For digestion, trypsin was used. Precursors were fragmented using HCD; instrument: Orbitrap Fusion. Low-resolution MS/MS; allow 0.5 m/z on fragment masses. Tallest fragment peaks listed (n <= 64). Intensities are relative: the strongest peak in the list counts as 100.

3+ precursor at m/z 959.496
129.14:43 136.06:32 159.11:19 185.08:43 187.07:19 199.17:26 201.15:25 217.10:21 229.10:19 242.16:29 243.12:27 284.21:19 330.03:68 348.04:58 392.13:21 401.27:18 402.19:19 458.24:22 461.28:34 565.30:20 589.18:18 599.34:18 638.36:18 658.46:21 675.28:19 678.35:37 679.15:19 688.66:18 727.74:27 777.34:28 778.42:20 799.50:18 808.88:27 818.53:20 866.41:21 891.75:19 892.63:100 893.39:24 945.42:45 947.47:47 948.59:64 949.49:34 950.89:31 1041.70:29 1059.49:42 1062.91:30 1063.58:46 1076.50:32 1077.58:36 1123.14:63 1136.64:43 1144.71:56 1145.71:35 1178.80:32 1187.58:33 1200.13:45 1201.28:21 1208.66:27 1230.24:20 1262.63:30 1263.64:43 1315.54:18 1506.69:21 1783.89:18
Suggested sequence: MSELQYGK(carb)IPELEKQLEAATQLEGK (prob. 40%)
Observed mass: 2875.466 Da
Fragment annotation:
129.14 → y_1-18
136.06 → imm(Y)
187.07 → y_2-17
201.15 → b_2-18
330.03 → b_3-18
348.04 → b_3
461.28 → b_4
589.18 → b_5
658.46 → y_12^2
675.28 → y_6
799.50 → y_8-18
892.63 → y_16^2
1059.49 → y_10
1062.91 → y_19^2
1076.50 → b_9-17
1144.71 → y_20^2
1187.58 → y_11
1208.66 → y_21^2
1263.64 → b_22-18^2
1315.54 → y_12
1783.89 → y_16